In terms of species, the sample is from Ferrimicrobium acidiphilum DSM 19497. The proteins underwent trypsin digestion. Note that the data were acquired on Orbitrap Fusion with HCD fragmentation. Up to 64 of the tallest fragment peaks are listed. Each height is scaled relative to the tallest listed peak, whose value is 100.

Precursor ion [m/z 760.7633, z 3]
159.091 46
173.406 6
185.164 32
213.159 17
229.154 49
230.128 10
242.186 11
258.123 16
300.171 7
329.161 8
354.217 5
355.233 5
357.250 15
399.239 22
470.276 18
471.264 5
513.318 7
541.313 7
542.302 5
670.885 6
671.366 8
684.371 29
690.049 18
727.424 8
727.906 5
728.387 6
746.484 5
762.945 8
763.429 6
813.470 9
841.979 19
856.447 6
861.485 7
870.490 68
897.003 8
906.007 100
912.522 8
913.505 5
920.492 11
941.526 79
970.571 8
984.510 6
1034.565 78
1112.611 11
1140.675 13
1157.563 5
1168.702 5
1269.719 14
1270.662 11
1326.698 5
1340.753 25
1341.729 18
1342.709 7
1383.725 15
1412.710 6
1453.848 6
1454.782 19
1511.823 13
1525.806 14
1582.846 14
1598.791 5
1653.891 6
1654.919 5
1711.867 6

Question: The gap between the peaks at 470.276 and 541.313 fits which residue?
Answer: Here the gap is 71.037, a match for alanine (A) with its residue mass of 71.037.

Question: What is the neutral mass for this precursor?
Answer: First m/z − 1.00728, then × 3: 2279.268 Da.

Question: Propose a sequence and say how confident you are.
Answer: VLWAAGGTAIAEGISHYILKPL
How sure: very high
Close rivals: none in contention

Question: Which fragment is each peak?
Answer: 159.09 imm. W | 185.16 a2 | 213.16 b2 | 229.15 y2 | 230.13 int WA-CO | 242.19 int LK | 258.12 int WA | 300.17 int LW | 329.16 int WAA | 357.25 y3 | 399.24 b3 | 470.28 b4 | 513.32 a5 | 541.31 b5 | 670.89 y12²⁺ | 690.05 y20³⁺ | 727.42 y13²⁺ | 746.48 y6 | 762.95 y14²⁺ | 813.47 y15²⁺ | 841.98 y16²⁺ | 861.49 y17-H2O²⁺ | 870.49 y17²⁺ | 897.00 y18-H2O²⁺ | 906.01 y18²⁺ | 941.53 y19²⁺ | 970.57 y8 | 1034.57 y20²⁺ | 1140.68 y10 | 1269.72 y11 | 1340.75 y12 | 1453.85 y13